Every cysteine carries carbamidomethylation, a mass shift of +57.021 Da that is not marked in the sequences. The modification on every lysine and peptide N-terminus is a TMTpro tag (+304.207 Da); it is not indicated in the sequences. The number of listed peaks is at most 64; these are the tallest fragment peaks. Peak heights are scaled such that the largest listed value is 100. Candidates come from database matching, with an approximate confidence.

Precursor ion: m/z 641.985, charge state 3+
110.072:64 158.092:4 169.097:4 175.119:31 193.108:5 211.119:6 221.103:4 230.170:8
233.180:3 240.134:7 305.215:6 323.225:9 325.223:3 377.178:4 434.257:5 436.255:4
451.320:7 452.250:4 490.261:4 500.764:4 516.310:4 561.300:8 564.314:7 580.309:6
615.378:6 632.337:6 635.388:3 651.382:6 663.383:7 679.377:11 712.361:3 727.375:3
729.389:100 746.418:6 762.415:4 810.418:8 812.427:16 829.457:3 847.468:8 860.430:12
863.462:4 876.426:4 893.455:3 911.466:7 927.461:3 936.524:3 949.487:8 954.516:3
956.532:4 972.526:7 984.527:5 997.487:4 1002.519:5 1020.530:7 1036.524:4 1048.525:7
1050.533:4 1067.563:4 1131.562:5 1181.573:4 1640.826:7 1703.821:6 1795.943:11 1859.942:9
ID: M[+15.9949]QVMTHM[+15.9949]PAAISDR (about even, 60%); MQVM[+15.9949]THM[+15.9949]PAAISDR (less likely, 35%)
Source protein: D-beta-hydroxybutyrate dehydrogenase, mitochondrial (BDH1, A0A9F5JFF0)
Residues: 331-344
Taxon: Python bivittatus
Fragment matches, assuming the first:
  729.389 y7
  110.072 H immonium
  175.119 y1
  812.427 y8-CH4SO
  679.377 b3
  847.468 b5-CH4SO
  949.487 y9-CH4SO
  810.418 b4
  561.300 y5
  911.466 b5
  240.134 internal PAA
  1020.530 a6
  1048.525 b6
  651.382 a3
  580.309 b2
  746.418 b4-CH4SO
  305.215 cleaved tag
  632.337 y6
  615.378 b3-CH4SO
  984.527 b6-CH4SO
  1131.562 b7-CH4SO
  876.426 y8
  516.310 b2-CH4SO
  1050.533 y10-CH4SO
  490.261 y4
  377.178 y3
  169.097 internal PA
  158.092 y1-NH3
  452.250 b1
  1181.573 y11-CH4SO
  712.361 y7-NH3
  893.455 b5-H2O

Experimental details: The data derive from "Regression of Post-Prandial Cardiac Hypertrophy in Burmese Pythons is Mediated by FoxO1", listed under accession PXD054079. In terms of species, the sample is from Python bivittatus. Conditions of this sample: material: heart ventricle tissue; mixed: pooled feeding timepoints (TMT multiplex). Enzymatic digestion was performed using trypsin. Recorded on Q Exactive HF-X. Multiply charged fragments may be listed at their singly charged m/z, since the data were charge-deconvoluted.